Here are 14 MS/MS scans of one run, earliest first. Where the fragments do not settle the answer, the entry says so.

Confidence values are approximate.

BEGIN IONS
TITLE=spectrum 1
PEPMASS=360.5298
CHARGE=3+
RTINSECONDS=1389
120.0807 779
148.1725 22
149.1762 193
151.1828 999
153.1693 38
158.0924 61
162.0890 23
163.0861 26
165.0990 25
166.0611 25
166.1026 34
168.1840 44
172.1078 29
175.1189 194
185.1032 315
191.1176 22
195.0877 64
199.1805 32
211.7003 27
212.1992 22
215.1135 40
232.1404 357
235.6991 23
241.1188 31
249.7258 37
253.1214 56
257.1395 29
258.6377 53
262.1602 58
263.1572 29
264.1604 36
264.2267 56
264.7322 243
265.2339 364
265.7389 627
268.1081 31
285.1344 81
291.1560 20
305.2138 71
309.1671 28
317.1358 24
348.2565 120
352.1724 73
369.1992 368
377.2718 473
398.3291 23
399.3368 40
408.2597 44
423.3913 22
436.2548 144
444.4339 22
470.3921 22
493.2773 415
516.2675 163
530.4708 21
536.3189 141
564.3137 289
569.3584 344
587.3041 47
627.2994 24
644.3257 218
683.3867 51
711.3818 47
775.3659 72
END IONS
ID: (+304.21)-MGAFHGR (very high, 99%)
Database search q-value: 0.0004
Peptide ends: one end was not made by the enzyme
Order taken from the database: none
Assigned peaks:
175.1189  y1
232.1404  y2
369.1992  y3
185.1032  y3++
516.2675  y4
258.6377  y4++
587.3041  y5
644.3257  y6
436.2548  b1
493.2773  b2
564.3137  b3
711.3818  b4
158.0924  y1-NH3
215.1135  y2-NH3
352.1724  y3-NH3
627.2994  y6-NH3
408.2597  a1
536.3189  a3
683.3867  a4
195.0877  HG internal
257.1395  FH-CO internal
285.1344  FH internal
120.0807  immonium F
305.2138  intact tag

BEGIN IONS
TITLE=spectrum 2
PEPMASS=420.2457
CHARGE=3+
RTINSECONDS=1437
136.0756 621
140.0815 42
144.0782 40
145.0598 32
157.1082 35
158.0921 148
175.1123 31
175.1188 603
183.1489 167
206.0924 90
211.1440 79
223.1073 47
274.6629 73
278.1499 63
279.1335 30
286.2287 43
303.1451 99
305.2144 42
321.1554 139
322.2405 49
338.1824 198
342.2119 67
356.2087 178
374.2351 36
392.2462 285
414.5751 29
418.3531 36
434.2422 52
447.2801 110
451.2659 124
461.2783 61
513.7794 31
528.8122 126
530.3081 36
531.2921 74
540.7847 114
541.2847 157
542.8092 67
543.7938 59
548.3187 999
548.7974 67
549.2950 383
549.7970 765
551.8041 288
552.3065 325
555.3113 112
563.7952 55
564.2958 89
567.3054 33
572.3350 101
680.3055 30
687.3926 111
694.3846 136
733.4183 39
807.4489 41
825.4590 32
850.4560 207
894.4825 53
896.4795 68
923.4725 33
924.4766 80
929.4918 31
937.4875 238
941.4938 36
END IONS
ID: (+304.21)-SYRPIYR (very high, 99%)
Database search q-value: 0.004
Peptide ends: one end was not made by the enzyme
Order taken from the database: none
Assigned peaks:
175.1188  y1
338.1824  y2
451.2659  y3
548.3187  y4
274.6629  y4++
434.2422  y6++
392.2462  b1
555.3113  b2
356.2087  b3++
461.2783  b5++
542.8092  b6++
157.1082  y1-H2O
158.0921  y1-NH3
321.1554  y2-NH3
530.3081  y4-H2O
531.2921  y4-NH3
687.3926  y5-NH3
850.4560  y6-NH3
694.3846  b3-NH3
183.1489  PI-CO internal
211.1440  PI internal
136.0756  immonium Y
305.2144  intact tag

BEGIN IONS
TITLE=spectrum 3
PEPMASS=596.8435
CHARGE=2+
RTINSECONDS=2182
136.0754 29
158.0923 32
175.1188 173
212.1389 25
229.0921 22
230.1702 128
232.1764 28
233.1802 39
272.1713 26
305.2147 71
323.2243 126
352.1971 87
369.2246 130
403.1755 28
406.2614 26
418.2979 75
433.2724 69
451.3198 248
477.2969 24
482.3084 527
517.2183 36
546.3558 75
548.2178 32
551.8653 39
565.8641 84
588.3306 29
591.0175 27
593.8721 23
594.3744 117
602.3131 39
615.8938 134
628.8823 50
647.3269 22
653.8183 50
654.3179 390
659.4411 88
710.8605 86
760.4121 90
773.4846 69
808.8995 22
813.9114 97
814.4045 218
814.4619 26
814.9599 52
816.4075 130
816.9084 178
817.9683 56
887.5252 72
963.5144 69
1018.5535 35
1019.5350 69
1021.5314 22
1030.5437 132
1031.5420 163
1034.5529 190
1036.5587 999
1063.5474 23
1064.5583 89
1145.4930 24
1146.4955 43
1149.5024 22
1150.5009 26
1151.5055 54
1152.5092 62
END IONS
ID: (+304.21)-QLLNNMR (high, 85%)
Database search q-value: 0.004
Peptide ends: one end was not made by the enzyme
Order taken from the database: none
Assigned peaks:
175.1188  y1
647.3269  y5
760.4121  y6
433.2724  b1
546.3558  b2
659.4411  b3
773.4846  b4
887.5252  b5
158.0923  y1-NH3
403.1755  y3-NH3
517.2183  y4-NH3
588.3306  p-NH3++
305.2147  intact tag

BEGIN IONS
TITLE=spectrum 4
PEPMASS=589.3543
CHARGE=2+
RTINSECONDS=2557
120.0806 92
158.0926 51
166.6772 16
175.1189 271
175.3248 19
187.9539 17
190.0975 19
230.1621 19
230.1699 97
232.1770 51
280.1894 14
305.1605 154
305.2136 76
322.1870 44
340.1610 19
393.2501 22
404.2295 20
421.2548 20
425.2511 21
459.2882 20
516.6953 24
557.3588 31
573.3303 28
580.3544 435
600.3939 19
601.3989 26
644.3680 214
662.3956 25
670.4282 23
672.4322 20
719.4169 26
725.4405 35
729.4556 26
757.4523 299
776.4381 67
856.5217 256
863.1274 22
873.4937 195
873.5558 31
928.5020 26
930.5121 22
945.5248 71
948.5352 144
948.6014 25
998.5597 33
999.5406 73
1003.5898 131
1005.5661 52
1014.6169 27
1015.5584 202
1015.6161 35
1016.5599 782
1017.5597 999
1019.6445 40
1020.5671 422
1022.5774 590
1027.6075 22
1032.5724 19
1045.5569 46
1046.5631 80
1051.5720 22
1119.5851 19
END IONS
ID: (+304.21)-PGGGALVFR (very high, 99%)
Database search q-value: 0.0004
Order taken from the database: none
Assigned peaks:
175.1189  y1
322.1870  y2
421.2548  y3
662.3956  y6
719.4169  y7
776.4381  y8
459.2882  b2
573.3303  b4
644.3680  b5
757.4523  b6
856.5217  b7
1003.5898  b8
158.0926  y1-NH3
305.1605  y2-NH3
404.2295  y3-NH3
729.4556  a6
580.3544  p-H2O++
120.0806  immonium F
305.2136  intact tag

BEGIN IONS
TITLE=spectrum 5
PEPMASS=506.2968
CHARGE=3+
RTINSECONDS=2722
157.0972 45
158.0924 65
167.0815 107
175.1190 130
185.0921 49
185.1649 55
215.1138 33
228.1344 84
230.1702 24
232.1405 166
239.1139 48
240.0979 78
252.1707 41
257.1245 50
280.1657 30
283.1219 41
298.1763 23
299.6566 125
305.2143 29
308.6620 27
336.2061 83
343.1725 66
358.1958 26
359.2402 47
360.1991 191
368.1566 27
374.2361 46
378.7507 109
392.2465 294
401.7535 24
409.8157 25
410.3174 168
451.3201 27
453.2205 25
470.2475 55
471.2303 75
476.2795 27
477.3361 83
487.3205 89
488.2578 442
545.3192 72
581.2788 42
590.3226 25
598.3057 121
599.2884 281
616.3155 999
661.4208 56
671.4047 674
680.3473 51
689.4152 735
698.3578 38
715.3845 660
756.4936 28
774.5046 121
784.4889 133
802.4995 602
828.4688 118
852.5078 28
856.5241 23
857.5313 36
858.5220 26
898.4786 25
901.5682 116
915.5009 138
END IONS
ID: (+304.21)-SLPSLVQQQGR (very high, 99%)
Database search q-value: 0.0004
Peptide ends: one end was not made by the enzyme
Order taken from the database: L2-P3
Assigned peaks:
175.1190  y1
232.1405  y2
360.1991  y3
488.2578  y4
616.3155  y5
308.6620  y5++
715.3845  y6
358.1958  y6++
828.4688  y7
915.5009  y8
392.2465  b1
689.4152  b4
802.4995  b5
901.5682  b6
158.0924  y1-NH3
215.1138  y2-NH3
343.1725  y3-NH3
470.2475  y4-H2O
471.2303  y4-NH3
599.2884  y5-NH3
698.3578  y6-NH3
898.4786  y8-NH3
487.3205  b2-H2O
671.4047  b4-H2O
784.4889  b5-H2O
477.3361  a2
661.4208  a4
774.5046  a5
157.0972  PS-CO internal
167.0815  PS-H2O internal
185.0921  PS internal
228.1344  VQ internal
257.1245  QQ internal
280.1657  LPS-H2O internal
298.1763  LPS internal
305.2143  intact tag

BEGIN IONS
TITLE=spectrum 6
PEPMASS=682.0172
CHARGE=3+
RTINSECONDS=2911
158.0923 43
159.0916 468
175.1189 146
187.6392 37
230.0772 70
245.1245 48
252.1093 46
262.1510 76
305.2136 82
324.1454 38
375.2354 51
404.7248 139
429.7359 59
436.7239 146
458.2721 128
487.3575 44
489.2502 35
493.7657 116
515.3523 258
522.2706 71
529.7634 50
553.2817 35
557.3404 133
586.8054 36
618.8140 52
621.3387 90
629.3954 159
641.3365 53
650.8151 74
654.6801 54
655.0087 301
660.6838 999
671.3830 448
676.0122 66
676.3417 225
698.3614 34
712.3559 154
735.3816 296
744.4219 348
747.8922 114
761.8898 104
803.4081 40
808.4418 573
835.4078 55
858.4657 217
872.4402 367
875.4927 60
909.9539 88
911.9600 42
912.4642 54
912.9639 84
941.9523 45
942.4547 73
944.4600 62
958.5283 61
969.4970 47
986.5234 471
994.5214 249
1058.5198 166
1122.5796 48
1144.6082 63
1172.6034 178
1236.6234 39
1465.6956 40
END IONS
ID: (+304.21)-PLNDNQWHNVM(+15.99)ISR (very high, 99%)
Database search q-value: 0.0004
Order taken from the database: P1-L2
Assigned peaks:
175.1189  y1
262.1510  y2
375.2354  y3
522.2706  y4
621.3387  y5
735.3816  y6
872.4402  y7
436.7239  y7++
1058.5198  y8
529.7634  y8++
650.8151  y10++
515.3523  b2
629.3954  b3
744.4219  b4
858.4657  b5
986.5234  b6
1172.6034  b7
712.3559  b9++
761.8898  b10++
835.4078  b11++
158.0923  y1-NH3
245.1245  y2-NH3
458.2721  y4-CH4SO
557.3404  y5-CH4SO
671.3830  y6-CH4SO
808.4418  y7-CH4SO
404.7248  y7-CH4SO++
994.5214  y8-CH4SO
1122.5796  y9-CH4SO
1236.6234  y10-CH4SO
618.8140  y10-CH4SO++
1465.6956  y12-CH4SO
969.4970  b6-NH3
487.3575  a2
958.5283  a6
1144.6082  a7
660.6838  p-CH4SO+++
676.0122  p-H2O+++
676.3417  p-NH3+++
230.0772  ND internal
252.1093  HN internal
324.1454  WH internal
159.0916  immonium W
305.2136  intact tag

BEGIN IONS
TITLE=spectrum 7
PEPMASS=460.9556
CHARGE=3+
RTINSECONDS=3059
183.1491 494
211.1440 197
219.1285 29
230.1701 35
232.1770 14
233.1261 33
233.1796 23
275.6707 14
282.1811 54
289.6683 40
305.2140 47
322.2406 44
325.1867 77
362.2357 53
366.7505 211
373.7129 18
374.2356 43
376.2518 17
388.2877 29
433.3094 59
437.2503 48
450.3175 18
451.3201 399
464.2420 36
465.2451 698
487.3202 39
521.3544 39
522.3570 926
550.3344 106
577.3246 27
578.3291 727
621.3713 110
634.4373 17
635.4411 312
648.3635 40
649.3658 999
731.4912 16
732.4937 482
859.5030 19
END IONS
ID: (+304.21)-C(+57.02)LAPLAK(+304.21) (very high, 99%)
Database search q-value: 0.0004
Peptide ends: one end was not made by the enzyme
Order taken from the database: none
Assigned peaks:
451.3201  y1
522.3570  y2
635.4411  y3
732.4937  y4
366.7505  y4++
465.2451  b1
578.3291  b2
649.3658  b3
859.5030  b5
433.3094  y1-H2O
437.2503  a1
550.3344  a2
621.3713  a3
183.1491  PL-CO internal
211.1440  PL internal
282.1811  LAP internal
305.2140  intact tag

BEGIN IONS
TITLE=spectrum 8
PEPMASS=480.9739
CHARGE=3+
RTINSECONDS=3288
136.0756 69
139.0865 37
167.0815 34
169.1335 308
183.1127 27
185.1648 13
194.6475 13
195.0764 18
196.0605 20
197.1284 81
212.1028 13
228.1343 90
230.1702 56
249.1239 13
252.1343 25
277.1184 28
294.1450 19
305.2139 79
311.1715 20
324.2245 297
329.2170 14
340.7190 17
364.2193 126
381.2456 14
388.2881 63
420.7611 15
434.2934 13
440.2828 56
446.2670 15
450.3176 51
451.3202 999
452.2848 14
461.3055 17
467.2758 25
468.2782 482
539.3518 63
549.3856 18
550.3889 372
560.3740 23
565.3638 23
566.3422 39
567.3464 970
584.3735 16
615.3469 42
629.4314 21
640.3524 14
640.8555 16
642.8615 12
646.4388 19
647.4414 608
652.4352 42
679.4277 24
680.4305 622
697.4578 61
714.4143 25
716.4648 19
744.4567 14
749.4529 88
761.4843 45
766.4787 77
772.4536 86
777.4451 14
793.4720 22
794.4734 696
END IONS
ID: (+304.21)-YVLNPVK(+304.21) (very high, 99%)
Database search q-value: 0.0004
Peptide ends: one end was not made by the enzyme
Order taken from the database: none
Assigned peaks:
451.3202  y1
550.3889  y2
647.4414  y3
324.2245  y3++
761.4843  y4
381.2456  y4++
468.2782  b1
567.3464  b2
680.4305  b3
794.4734  b4
434.2934  y1-NH3
629.4314  y3-H2O
744.4567  y4-NH3
777.4451  b4-NH3
440.2828  a1
539.3518  a2
652.4352  a3
766.4787  a4
169.1335  PV-CO internal
197.1284  PV internal
212.1028  NP internal
228.1343  LN internal
311.1715  NPV internal
136.0756  immonium Y
305.2139  intact tag

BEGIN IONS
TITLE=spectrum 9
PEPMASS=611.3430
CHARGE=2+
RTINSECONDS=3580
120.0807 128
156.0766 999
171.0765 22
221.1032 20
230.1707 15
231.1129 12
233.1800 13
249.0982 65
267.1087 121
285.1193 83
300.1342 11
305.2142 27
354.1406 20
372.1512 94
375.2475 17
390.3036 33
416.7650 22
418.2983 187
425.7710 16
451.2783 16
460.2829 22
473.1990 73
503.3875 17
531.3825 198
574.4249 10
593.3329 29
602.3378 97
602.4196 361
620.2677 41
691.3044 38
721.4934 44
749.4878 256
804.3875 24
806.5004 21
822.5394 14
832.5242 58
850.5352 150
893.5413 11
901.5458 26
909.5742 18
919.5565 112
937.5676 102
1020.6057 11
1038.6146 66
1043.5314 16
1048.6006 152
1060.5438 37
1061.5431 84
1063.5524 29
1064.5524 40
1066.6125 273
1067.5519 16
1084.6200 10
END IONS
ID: (+304.21)-LIAFTSEH (very high, 99%)
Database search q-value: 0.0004
Peptide ends: one end was not made by the enzyme
Order taken from the database: none
Assigned peaks:
156.0766  y1
285.1193  y2
372.1512  y3
473.1990  y4
620.2677  y5
691.3044  y6
804.3875  y7
418.2983  b1
531.3825  b2
602.4196  b3
749.4878  b4
850.5352  b5
937.5676  b6
1066.6125  b7
267.1087  y2-H2O
354.1406  y3-H2O
832.5242  b5-H2O
919.5565  b6-H2O
1048.6006  b7-H2O
390.3036  a1
503.3875  a2
574.4249  a3
721.4934  a4
822.5394  a5
909.5742  a6
1038.6146  a7
602.3378  p-H2O++
120.0807  immonium F
305.2142  intact tag

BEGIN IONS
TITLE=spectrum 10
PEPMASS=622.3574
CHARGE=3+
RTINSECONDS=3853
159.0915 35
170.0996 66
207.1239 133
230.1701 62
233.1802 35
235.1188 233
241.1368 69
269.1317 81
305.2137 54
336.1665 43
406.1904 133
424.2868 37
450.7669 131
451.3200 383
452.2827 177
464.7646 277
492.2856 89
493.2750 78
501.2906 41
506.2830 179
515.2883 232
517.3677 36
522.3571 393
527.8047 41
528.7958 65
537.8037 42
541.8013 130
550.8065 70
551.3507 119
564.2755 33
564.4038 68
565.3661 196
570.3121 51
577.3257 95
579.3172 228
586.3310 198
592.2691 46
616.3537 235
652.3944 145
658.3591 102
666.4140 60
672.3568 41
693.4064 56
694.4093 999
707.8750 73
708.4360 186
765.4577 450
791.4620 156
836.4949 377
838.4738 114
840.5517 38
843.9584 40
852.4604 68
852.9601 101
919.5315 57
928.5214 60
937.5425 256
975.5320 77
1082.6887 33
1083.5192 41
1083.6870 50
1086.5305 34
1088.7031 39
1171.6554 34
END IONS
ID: (+304.21)-FLEPHTAGWAK(+304.21) (very high, 99%)
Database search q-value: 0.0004
Peptide ends: one end was not made by the enzyme
Order taken from the database: none
Assigned peaks:
451.3200  y1
522.3571  y2
708.4360  y3
765.4577  y4
836.4949  y5
937.5425  y6
537.8037  y7++
1171.6554  y8
586.3310  y8++
452.2827  b1
565.3661  b2
694.4093  b3
791.4620  b4
928.5214  b5
464.7646  b5++
515.2883  b6++
550.8065  b7++
579.3172  b8++
672.3568  b9++
707.8750  b10++
919.5315  y6-H2O
528.7958  y7-H2O++
577.3257  y8-H2O++
506.2830  b6-H2O++
541.8013  b7-H2O++
570.3121  b8-H2O++
424.2868  a1
666.4140  a3
616.3537  p-H2O+++
207.1239  PH-CO internal
235.1188  PH internal
336.1665  PHT internal
159.0915  immonium W
305.2137  intact tag

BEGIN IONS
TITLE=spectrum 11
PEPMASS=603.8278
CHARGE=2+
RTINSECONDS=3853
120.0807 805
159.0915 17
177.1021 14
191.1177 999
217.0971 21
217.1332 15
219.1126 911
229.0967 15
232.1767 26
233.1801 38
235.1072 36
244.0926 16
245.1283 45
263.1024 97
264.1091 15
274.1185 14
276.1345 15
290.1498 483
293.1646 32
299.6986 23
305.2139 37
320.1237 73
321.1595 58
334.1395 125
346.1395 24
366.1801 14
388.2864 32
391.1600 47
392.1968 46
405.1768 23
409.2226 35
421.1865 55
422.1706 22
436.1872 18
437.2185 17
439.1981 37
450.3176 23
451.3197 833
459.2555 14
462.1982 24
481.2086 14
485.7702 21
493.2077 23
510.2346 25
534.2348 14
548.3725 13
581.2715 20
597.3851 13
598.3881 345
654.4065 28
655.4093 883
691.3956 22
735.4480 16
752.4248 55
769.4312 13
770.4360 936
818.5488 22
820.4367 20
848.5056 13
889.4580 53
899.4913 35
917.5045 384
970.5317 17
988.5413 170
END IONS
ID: AFAFDGFK(+304.21) (very high, 99%)
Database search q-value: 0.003
Order taken from the database: A1-F2
Assigned peaks:
451.3197  y1
598.3881  y2
655.4093  y3
770.4360  y4
917.5045  y5
459.2555  y5++
988.5413  y6
219.1126  b2
290.1498  b3
437.2185  b4
752.4248  y4-H2O
899.4913  y5-H2O
970.5317  y6-H2O
485.7702  y6-H2O++
534.2348  b5-H2O
191.1177  a2
409.2226  a4
235.1072  FD-CO internal
263.1024  FD internal
320.1237  FDG internal
334.1395  AFD internal
366.1801  FAF internal
391.1600  AFDG internal
481.2086  FAFD internal
120.0807  immonium F
305.2139  intact tag

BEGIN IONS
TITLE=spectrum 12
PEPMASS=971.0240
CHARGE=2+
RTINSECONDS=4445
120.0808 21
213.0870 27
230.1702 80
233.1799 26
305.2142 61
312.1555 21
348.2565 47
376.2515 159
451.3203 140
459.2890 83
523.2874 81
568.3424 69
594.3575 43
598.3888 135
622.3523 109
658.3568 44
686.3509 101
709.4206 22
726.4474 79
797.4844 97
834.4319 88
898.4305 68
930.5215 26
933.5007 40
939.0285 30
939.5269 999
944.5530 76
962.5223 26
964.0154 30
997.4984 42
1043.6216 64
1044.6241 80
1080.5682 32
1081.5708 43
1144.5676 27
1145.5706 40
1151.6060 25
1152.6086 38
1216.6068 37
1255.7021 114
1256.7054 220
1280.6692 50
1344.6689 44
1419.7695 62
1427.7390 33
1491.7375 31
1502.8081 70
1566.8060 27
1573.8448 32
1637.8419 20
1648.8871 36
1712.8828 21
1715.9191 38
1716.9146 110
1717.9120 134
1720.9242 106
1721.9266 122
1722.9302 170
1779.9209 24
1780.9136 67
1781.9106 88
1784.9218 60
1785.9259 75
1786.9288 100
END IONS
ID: (+304.21)-AM(+15.99)YPDVFAQFK(+304.21) (very high, 99%)
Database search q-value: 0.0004
Peptide ends: one end was not made by the enzyme
Order taken from the database: P4-D5
Assigned peaks:
451.3203  y1
598.3888  y2
726.4474  y3
797.4844  y4
944.5530  y5
1043.6216  y6
1255.7021  y8
376.2515  b1
523.2874  b2
686.3509  b3
898.4305  b5
997.4984  b6
1144.5676  b7
709.4206  y3-NH3
459.2890  b2-CH4SO
622.3523  b3-CH4SO
834.4319  b5-CH4SO
933.5007  b6-CH4SO
1080.5682  b7-CH4SO
1151.6060  b8-CH4SO
348.2565  a1
658.3568  a3
939.0285  p-CH4SO++
312.1555  PDV internal
120.0808  immonium F
305.2142  intact tag
1044.6241  y6 iso1
1081.5708  b7-CH4SO iso1

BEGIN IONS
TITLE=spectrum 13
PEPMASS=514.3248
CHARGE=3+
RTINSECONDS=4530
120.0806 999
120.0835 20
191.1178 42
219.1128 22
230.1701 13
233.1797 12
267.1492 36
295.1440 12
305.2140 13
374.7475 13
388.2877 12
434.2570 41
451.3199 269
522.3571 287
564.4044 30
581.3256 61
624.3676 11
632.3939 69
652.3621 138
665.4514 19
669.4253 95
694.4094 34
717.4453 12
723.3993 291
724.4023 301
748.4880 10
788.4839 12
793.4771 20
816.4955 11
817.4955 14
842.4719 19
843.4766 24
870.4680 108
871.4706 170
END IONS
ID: (+304.21)-VLDPFTIK(+304.21) (low, 45%); alternatively (+304.21)-DVLPFTLK(+304.21) (very low, 10%)
More than one peptide fits the precursor and some of the fragments.
Assigned peaks, taking the likeliest candidate:
451.3199  y1
564.4044  y2
665.4514  y3
632.3939  b3
120.0806  immonium F
305.2140  intact tag

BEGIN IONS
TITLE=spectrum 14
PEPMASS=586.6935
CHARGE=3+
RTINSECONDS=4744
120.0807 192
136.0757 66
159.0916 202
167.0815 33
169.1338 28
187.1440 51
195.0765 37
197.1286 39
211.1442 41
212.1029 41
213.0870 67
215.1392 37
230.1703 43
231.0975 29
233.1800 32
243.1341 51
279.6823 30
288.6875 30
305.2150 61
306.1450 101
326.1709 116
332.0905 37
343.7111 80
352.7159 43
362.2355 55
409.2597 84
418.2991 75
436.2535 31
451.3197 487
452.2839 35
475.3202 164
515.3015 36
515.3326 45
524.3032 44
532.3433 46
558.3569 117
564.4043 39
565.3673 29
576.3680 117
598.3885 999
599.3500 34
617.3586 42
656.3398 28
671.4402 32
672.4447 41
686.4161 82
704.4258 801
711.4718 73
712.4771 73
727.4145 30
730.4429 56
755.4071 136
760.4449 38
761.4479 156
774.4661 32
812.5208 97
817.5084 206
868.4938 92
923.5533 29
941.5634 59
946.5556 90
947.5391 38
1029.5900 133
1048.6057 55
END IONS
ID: (+304.21)-GLTQIETLFK(+304.21) (very high, 99%)
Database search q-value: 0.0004
Peptide ends: one end was not made by the enzyme
Order taken from the database: none
Assigned peaks:
451.3197  y1
598.3885  y2
711.4718  y3
812.5208  y4
941.5634  y5
362.2355  b1
475.3202  b2
576.3680  b3
704.4258  b4
817.5084  b5
946.5556  b6
923.5533  y5-H2O
558.3569  b3-H2O
686.4161  b4-H2O
1029.5900  b7-H2O
187.1440  LT-CO internal
197.1286  LT-H2O internal
213.0870  ET-H2O internal
215.1392  LT internal
231.0975  ET internal
243.1341  IE internal
120.0807  immonium F
305.2150  intact tag

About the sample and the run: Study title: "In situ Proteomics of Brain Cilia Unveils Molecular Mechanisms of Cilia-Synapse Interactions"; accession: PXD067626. Biological source: Mus musculus. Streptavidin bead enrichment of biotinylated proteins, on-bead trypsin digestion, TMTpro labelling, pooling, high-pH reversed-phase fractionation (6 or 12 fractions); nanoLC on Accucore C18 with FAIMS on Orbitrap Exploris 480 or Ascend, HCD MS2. Sample conditions: extract: streptavidin-enriched biotinylated proteins; fraction: fraction 10. The proteins had been digested by trypsin. These are HCD spectra.